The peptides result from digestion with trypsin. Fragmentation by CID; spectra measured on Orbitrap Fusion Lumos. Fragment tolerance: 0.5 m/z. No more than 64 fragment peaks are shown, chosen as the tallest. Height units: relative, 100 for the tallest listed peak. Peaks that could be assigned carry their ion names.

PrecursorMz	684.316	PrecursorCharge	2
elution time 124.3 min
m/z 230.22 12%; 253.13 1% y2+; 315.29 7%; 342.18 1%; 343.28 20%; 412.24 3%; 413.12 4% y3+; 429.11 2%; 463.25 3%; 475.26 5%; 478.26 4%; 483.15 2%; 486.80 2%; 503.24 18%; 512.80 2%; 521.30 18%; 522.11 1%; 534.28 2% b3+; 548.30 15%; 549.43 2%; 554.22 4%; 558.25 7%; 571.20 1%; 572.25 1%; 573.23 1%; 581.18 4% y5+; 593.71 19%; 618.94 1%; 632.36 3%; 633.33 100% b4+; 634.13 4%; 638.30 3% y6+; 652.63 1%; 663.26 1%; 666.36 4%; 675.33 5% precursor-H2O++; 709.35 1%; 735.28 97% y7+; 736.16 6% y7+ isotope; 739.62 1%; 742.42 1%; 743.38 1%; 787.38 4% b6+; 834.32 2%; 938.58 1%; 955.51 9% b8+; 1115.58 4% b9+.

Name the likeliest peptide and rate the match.
(+229.16)-GSC(+57.02)VPGPAC(+57.02)AY
Estimated probability: 0.99

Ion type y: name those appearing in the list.
y2, y3, y5, y6 and y7.